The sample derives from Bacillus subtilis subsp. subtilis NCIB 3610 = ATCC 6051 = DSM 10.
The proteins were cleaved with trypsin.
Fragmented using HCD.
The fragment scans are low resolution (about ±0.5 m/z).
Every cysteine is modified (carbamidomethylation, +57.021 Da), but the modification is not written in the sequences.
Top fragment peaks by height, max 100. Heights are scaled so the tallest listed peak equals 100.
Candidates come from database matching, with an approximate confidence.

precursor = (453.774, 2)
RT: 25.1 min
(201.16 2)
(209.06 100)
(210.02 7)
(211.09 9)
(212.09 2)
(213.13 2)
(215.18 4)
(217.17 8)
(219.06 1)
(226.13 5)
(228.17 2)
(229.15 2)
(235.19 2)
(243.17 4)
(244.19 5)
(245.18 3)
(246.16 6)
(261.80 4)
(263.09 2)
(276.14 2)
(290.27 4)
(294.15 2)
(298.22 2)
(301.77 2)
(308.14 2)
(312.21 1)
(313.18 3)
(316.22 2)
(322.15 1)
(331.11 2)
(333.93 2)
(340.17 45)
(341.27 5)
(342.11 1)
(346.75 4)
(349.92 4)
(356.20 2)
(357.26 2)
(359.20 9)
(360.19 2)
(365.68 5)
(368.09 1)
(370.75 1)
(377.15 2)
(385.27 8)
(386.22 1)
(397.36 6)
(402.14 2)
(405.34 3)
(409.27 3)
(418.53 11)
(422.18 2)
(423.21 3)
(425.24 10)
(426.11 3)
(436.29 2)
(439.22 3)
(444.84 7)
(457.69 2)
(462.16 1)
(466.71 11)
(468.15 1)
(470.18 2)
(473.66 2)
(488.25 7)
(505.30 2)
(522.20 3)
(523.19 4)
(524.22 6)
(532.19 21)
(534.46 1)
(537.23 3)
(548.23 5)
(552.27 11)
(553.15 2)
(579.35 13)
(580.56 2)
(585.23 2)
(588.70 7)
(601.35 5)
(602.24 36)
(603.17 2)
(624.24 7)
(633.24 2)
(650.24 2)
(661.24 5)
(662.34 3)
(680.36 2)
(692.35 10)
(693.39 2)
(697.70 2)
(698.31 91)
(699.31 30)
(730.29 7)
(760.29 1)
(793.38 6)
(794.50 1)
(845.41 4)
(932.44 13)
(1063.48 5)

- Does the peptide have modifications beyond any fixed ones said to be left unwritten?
  No, there is none to report.

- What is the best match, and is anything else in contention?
  AHPLEIVK
Estimated probability: 0.99

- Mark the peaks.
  {"b2": 209.06, "y6": 698.31, "y6 13C": 699.31, "y7++": 418.53, "y3": 359.20, "y4": 488.25, "y2": 246.16, "b5": 548.23, "y5": 601.35, "b6": 661.24, "b6 13C": 662.34, "y3 13C": 360.19}

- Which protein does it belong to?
  Acetolactate synthase (alsS, Q04789), residues 374 to 381.

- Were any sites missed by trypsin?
  No.